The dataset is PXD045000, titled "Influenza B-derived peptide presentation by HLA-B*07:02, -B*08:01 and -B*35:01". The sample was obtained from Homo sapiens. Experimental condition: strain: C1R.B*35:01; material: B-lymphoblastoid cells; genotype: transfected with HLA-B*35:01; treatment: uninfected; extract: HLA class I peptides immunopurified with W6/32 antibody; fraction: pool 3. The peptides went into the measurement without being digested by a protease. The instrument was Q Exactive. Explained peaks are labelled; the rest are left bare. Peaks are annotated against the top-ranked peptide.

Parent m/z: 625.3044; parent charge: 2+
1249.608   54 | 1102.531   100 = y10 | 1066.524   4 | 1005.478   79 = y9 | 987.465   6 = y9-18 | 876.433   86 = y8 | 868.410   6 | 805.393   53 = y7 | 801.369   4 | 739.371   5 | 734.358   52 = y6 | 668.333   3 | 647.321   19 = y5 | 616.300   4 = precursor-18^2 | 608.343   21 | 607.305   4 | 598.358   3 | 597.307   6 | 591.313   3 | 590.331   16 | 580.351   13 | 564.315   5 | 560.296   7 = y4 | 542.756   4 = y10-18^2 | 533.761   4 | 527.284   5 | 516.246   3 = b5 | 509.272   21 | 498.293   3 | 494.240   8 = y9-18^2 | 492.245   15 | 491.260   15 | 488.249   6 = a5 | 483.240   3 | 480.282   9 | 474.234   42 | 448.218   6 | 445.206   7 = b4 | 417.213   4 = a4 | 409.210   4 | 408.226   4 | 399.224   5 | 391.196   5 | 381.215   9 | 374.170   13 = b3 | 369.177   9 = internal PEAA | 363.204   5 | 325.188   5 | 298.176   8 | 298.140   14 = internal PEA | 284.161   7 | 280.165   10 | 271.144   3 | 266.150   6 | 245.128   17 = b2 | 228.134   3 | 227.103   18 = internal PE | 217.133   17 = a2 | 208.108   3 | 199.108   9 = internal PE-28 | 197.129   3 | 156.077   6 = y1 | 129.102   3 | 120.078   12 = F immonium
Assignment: FPEAASSFRTH
Chance of being right: 99%
Other possibilities: n/a
Chemical formula: C56H80N16O17
Theoretical neutral mass: 1248.5887 Da
Bond coverage: 8 of 10
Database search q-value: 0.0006
Protein match: Sterol carrier protein 2 (SCP2, P22307)
Organism: Homo sapiens
Measured neutral mass: 1248.594 Da
Residues whose order the peaks leave open: F8-T10